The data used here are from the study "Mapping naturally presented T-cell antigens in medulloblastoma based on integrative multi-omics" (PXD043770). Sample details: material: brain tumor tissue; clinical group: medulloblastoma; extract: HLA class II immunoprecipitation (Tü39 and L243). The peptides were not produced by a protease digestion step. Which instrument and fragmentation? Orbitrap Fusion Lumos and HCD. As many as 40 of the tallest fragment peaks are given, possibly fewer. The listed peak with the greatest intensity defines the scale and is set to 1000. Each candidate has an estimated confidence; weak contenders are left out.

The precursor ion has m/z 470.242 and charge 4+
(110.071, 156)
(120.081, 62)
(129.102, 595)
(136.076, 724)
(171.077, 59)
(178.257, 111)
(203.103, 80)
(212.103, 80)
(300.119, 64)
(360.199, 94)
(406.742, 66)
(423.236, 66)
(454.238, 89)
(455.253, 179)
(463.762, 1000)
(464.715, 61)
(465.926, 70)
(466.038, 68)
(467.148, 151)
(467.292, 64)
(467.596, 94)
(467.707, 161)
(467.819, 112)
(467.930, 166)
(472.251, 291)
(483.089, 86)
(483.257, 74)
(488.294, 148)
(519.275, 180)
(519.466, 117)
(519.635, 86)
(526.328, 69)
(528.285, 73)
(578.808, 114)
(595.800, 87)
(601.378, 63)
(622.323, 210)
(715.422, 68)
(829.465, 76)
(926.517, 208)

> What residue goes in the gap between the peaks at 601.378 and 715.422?
Between the peaks lies a gap of 114.044, matching asparagine (N), for which the residue mass is 114.043.

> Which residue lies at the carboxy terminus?
N, asparagine.

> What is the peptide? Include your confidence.
  NKQTYSTEPNNLKARN - very high

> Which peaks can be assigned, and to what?
Imm-Y: 136.076
internal PN: 212.103
y3: 360.199
b4-H2O: 454.238
y8-NH3++: 455.253
y8++: 463.762
b4: 472.251
y4: 488.294
y9-H2O++: 519.275
y9++: 528.285
y10++: 578.808
y5: 601.378
y11++: 622.323
y6: 715.422
y7: 829.465
y8: 926.517

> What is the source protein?
Large ribosomal subunit protein eL28 (RPL28, P46779), residues 21 to 36.

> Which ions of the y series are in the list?
y3, y4, y5, y6, y7, y8, y9, y10 and y11.

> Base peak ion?
Peak at m/z 463.762, assigned y8++: the last 8 residues (PNNLKARN), charge 2+.

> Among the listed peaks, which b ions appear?
b4.